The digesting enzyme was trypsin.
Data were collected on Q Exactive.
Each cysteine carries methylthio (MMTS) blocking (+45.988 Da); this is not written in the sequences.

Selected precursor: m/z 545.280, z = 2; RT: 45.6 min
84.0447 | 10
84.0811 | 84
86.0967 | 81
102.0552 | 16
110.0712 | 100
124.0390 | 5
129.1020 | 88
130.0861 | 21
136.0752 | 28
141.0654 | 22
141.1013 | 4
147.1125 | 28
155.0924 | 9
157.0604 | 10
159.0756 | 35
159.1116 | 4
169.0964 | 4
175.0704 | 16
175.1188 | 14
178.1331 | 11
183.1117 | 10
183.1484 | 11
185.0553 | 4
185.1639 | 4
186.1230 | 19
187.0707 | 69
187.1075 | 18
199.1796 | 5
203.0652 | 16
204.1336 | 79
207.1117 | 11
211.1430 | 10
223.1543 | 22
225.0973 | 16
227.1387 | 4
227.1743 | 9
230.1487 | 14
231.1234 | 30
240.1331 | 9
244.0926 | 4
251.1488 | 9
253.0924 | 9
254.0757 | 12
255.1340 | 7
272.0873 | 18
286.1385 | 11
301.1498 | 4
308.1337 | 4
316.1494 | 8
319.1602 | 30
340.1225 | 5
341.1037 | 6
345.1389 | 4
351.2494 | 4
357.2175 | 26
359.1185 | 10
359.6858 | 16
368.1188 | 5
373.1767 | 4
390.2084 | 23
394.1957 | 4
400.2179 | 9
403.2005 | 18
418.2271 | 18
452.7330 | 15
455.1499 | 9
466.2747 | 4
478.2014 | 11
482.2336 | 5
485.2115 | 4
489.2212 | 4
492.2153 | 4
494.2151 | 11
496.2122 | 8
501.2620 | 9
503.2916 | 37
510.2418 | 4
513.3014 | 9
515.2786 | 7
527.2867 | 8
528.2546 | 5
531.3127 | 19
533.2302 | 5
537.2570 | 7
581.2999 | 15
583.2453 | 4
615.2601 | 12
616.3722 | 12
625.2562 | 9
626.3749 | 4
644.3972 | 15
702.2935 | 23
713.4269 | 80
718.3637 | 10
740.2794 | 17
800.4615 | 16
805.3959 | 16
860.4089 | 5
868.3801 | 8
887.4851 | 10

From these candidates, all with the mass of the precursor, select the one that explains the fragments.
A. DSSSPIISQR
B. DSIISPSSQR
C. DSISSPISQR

Candidate A: DSSSPIISQR.

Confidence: almost certain, 99%
Peak assignments:
- imm L/I, 86.10
- y6, 713.43
- y4, 503.29
- y6^2, 357.22
- y3, 390.21
- b3-H2O, 272.09
- a2, 175.07
- y7, 800.46
- b2, 203.07
- y1, 175.12
- y5, 616.37
- b4-H2O, 359.12
- y8, 887.49
- imm Q-NH3, 84.04
- b2-H2O, 185.06